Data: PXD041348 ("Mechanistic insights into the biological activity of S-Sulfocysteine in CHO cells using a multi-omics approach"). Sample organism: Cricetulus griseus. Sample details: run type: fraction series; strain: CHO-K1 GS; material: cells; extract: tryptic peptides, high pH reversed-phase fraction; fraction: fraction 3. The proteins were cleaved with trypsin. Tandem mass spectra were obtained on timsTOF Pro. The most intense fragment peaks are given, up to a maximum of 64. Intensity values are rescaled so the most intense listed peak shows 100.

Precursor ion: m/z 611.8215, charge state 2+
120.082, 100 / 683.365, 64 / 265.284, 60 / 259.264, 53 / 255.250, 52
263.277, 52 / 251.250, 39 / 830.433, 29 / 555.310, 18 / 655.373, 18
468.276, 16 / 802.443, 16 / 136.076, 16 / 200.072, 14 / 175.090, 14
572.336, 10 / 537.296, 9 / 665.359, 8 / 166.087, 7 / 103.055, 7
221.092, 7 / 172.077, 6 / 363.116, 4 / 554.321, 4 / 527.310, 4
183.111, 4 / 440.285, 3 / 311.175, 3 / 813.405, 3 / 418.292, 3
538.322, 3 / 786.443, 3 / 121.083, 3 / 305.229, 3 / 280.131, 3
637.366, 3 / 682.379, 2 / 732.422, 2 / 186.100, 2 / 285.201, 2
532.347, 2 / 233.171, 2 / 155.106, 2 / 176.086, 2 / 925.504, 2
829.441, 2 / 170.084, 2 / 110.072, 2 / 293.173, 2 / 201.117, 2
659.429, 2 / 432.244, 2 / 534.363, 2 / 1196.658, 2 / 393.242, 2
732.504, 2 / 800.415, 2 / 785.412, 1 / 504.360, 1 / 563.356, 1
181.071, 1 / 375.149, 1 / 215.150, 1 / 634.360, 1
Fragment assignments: y1 at 166.087, y2 at 280.131, b1 at 468.276, b2 at 555.310, b3 at 683.365, b4 at 830.433, b2-H2O at 537.296, b3-H2O at 665.359, b4-NH3 at 813.405, b5-H2O at 925.504, a1 at 440.285, a2 at 527.310, a3 at 655.373, a4 at 802.443, immonium F at 120.082, immonium Y at 136.076
Shortlist:
- (+304.21)-YSQFINF (99%)
PTMs: a TMTpro tag on the N-terminus
Elemental formula: C53[13C]7H84N10[15N]2O15
Calculated mass: 1221.6355 Da
Mass error: -5.7 ppm
Explained intensity: 45%
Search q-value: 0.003
From protein: Endoplasmin (Hsp90b1, G3HQM6)
Protein positions: 271-277
Measured neutral mass: 1221.628 Da
Specificity: one end was not made by the enzyme
Order not shown by the fragments: none